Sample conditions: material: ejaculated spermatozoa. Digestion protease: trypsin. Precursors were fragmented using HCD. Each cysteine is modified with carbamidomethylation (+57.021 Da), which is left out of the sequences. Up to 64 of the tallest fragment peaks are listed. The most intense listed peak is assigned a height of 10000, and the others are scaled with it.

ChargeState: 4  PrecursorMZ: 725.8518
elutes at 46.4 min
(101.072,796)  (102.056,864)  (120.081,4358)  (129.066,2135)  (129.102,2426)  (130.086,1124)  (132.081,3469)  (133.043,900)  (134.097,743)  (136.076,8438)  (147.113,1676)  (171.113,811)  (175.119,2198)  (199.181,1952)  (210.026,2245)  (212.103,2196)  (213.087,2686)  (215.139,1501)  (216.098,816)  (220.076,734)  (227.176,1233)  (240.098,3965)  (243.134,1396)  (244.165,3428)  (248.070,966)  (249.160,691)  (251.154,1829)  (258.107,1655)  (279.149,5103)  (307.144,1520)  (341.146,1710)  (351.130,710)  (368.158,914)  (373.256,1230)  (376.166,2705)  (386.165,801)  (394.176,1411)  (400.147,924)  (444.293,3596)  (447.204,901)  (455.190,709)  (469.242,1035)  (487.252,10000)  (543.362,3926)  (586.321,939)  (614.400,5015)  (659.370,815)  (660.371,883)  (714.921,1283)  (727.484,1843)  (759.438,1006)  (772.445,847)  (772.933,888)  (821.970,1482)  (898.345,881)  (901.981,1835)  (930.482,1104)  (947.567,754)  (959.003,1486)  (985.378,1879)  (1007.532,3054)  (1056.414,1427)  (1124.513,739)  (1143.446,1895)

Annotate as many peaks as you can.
{"y1 +R": 175.119, "y3 +VV": 373.256, "y4 +A": 444.293, "y5 +V": 543.362, "y6 +A": 614.400, "y7 +L": 727.484, "y9 +GY": 947.567, "y13++": 714.921, "y15++ +VD": 821.970, "y16++ +C": 901.981, "y17++ +N": 959.003, "y18++ +P": 1007.532, "b2 +(+42.01)-SQ": 258.107, "b3 +Q": 386.165, "b2-H2O": 240.098, "b3-H2O": 368.158, "b4-H2O": 455.190, "a1": 102.056, "imm Q": 101.072, "imm C(cam)": 133.043, "imm Y": 136.076}

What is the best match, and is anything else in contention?
(+42.01)-SQQSSDPDPNCVDRPVEGYLAVAVVR
ID confidence: 99%